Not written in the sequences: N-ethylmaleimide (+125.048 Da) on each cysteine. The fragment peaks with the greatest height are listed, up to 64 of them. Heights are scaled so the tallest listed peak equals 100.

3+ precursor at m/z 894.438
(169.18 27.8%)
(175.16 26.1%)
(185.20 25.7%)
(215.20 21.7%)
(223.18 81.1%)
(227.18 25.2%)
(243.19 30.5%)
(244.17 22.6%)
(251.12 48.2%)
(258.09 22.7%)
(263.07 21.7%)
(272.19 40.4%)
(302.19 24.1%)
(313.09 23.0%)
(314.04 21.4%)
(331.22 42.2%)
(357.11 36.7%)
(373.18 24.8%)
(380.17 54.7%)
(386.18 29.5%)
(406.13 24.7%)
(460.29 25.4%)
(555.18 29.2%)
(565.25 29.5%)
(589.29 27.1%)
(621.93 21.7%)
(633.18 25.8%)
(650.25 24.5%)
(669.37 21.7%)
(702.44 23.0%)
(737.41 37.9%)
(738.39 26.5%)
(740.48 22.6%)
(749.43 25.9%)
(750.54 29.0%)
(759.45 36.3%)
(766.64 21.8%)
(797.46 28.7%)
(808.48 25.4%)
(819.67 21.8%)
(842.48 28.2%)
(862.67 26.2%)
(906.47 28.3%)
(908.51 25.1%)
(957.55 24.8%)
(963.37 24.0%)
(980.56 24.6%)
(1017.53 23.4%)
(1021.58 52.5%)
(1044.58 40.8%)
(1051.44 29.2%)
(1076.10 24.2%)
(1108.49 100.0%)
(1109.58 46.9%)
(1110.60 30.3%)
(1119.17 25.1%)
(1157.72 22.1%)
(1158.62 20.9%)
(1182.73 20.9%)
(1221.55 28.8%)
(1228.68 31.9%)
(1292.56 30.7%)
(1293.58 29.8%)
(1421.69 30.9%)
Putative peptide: SYELAGGDLAGLLEALSDM[Oxidation]GLEEGVR
Match probability: 0.99
Competing matches: none in contention
Modifications: oxidation on M19
Cleavages seen: 13 of 25
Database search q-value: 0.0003
Source protein: Nuclear factor NF-kappa-B p100 subunit (NFKB2, Q00653)
Peaks accounted for:
* 175.16 = y1
* 223.18 = a2
* 251.12 = b2
* 331.22 = y3
* 380.17 = b3
* 460.29 = y4
* 589.29 = y5
* 621.93 = b13-H2O^2
* 702.44 = y6
* 759.45 = y7
* 906.47 = y8 or b9
* 1021.58 = y9
* 1108.49 = y10
* 1109.58 = y10 iso1
* 1221.55 = y11
* 1292.56 = y12
* 1293.58 = y12 iso1
* 1421.69 = y13

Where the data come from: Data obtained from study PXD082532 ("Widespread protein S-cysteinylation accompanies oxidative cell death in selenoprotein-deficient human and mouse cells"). The study covers Homo sapiens and Mus musculus. Recorded for this sample: extract: in-gel tryptic digest. Proteins were digested with trypsin. Spectra were recorded on Orbitrap Fusion Lumos using HCD fragmentation. Fragment tolerance: 0.5 m/z.